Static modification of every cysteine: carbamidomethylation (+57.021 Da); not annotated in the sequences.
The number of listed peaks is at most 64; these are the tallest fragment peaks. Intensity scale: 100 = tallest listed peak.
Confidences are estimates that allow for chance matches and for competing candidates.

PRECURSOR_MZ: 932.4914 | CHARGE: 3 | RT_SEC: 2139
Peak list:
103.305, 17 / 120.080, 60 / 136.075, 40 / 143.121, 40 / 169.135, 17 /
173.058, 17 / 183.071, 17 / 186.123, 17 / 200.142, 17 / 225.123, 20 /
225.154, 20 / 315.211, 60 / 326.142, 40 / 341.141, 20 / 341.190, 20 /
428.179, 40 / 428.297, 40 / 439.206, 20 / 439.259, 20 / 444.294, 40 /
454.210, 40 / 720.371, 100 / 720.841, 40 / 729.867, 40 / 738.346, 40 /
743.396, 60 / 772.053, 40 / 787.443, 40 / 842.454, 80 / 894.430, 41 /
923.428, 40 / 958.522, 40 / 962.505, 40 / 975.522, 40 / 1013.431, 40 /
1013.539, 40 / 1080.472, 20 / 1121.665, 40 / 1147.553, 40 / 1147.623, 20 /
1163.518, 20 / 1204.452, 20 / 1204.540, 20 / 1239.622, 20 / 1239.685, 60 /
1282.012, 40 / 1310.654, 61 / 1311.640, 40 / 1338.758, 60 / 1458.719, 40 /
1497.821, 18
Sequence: RLYDTAPSVGSYFVGLNLVDAELPAK
Probability correct: 0.90
Calculated monoisotopic mass: 2794.4541 Da | Error: -0.6 ppm | Share of listed intensity explained: 32% | Neutral mass: 2794.452 Da | Stretches of unproven order: R1-A6, P7-S11, G15-L18, D20-K26
Peak assignments:
  120.080 immonium F
  136.075 immonium Y
  720.371 b6
  720.841 b13-NH3^2+
  743.396 y7
  842.454 y8
  1147.553 b11
  1239.685 y12
  1310.654 b12
  1338.758 y13

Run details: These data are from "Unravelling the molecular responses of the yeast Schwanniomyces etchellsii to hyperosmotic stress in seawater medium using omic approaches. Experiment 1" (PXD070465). The sample: organism: Schwanniomyces etchellsii; strain: CECT 11406; material: yeast cells. Peptides were generated by digestion with trypsin. Acquisition instrument: TripleTOF 6600+.